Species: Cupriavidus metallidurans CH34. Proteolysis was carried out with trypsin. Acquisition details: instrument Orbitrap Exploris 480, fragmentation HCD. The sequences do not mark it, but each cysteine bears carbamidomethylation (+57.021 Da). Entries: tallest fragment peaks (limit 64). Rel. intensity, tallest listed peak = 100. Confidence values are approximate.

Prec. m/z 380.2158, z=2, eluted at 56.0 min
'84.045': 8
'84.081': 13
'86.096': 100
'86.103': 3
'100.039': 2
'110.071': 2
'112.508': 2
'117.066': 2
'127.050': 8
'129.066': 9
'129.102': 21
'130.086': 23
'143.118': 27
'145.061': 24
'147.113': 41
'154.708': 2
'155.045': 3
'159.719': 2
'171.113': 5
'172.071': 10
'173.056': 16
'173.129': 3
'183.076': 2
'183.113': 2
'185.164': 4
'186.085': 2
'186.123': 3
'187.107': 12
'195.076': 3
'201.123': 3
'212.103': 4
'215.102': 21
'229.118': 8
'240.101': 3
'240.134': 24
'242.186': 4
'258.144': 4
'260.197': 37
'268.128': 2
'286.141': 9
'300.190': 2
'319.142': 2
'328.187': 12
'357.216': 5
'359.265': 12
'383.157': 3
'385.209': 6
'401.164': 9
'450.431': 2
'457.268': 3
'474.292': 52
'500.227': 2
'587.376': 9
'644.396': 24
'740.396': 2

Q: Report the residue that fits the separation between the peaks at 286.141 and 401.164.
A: The separation is 115.023, consistent with aspartate (D) at residue mass 115.027.

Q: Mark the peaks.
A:
147.113  y1 +K
260.197  y2 +L
359.265  y3 +V
474.292  y4 +D
587.376  y5 +I
644.396  y6 +G
173.056  b2 +N(deam)G
286.141  b3 +I
401.164  b4 +D
129.102  y1-H2O
130.086  y1-NH3
242.186  y2-H2O
457.268  y4-NH3
155.045  b2-H2O
268.128  b3-H2O
383.157  b4-H2O
145.061  a2
258.144  a3
143.118  int GI-CO
171.113  int GI
187.107  int DV-CO
201.123  int ID-CO
215.102  int DV
229.118  int ID
328.187  int IDV
385.209  int GIDV
84.081  immonium K-NH3
86.096  immonium L/I

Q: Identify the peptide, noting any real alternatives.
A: N(deam)GIDVLK
Estimated confidence: 99%

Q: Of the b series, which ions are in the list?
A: b2, b3 and b4.

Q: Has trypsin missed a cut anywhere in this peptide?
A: Count: 0.

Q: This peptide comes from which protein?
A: Response regulator, NarL-family (Rmet_0090, Q1LSA0), residues 61 to 67.

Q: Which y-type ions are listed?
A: y1, y2, y3, y4, y5 and y6.